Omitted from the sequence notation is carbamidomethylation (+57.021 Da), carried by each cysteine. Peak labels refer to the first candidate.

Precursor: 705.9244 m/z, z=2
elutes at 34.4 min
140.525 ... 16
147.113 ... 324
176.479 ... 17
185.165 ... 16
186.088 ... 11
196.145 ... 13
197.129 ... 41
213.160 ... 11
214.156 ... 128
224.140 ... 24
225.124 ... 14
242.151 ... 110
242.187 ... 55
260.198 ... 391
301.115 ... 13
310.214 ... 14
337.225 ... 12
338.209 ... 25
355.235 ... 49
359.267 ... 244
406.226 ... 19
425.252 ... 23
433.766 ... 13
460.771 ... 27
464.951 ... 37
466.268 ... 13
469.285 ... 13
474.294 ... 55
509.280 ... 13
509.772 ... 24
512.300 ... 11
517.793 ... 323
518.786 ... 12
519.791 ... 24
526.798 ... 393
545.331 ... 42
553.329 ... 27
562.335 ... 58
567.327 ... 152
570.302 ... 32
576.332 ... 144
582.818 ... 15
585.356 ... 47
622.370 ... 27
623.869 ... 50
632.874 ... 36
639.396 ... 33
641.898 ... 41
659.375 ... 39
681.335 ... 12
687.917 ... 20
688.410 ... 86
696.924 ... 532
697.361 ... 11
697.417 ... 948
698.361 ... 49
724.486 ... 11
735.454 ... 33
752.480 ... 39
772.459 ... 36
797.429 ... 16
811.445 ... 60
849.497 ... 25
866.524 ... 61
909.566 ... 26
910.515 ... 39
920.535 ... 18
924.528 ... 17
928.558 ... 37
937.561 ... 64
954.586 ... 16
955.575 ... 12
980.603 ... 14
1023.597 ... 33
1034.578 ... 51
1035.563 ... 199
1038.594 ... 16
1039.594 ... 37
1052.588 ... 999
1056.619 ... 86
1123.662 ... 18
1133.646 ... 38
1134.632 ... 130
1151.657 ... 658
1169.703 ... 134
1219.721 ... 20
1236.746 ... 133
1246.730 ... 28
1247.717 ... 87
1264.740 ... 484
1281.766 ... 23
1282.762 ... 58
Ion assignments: 147.11 y1+, 185.17 internal VL-CO, 186.09 internal NA, 213.16 internal VL, 214.16 a2+, 224.14 b2-H2O+, 225.12 b2-NH3+, 242.15 b2+, 242.19 y2-H2O+, 260.20 y2+, 301.12 internal NAD, 337.23 b3-H2O+, 338.21 b3-NH3+, 355.24 b3+, 359.27 y3+, 425.25 b7-NH3++, 433.77 b7++, 460.77 b8-NH3++, 466.27 b4-NH3+, 469.29 b8++, 474.29 y4+, 517.79 b9-H2O++, 526.80 b9++, 545.33 y5+, 567.33 b10-H2O++, 576.33 b10++, 585.36 y10++, 622.37 b5-NH3+, 623.87 b11-H2O++, 632.87 b11++, 639.40 b5+, 641.90 y11++, 659.38 y6+, 696.92 prec-H2O++, 697.42 prec-NH3++, 724.49 a6+, 735.45 b6-NH3+, 752.48 b6+, 772.46 y7+, 849.50 b7-NH3+, 866.52 b7+, 909.57 a8+, 920.54 b8-NH3+, 928.56 y8+, 937.56 b8+, 1034.58 b9-H2O+, 1035.56 b9-NH3+, 1039.59 y9-NH3+, 1052.59 b9+, 1056.62 y9+, 1123.66 a10+, 1133.65 b10-H2O+, 1134.63 b10-NH3+, 1151.66 b10+, 1169.70 y10+, 1236.75 a11+, 1246.73 b11-H2O+, 1247.72 b11-NH3+, 1264.74 b11+
Best match: QLIQRLNADVLK (confidence 99%)
Mods: none
Elemental formula: C62H111N19O18
Monoisotopic mass: 1409.8354 Da
Explained intensity: 90%
Bonds covered: 11 of 11
Order not shown by the fragments: none

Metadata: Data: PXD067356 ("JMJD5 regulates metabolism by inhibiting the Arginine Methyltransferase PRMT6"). Species listed for the study: Homo sapiens and Mus musculus. Recorded for this sample: genotype: JMJD5 catalytically dead mutant. The digesting enzyme was trypsin. The peptide ions were fragmented by HCD; the mass spectrometer was Orbitrap Fusion Lumos.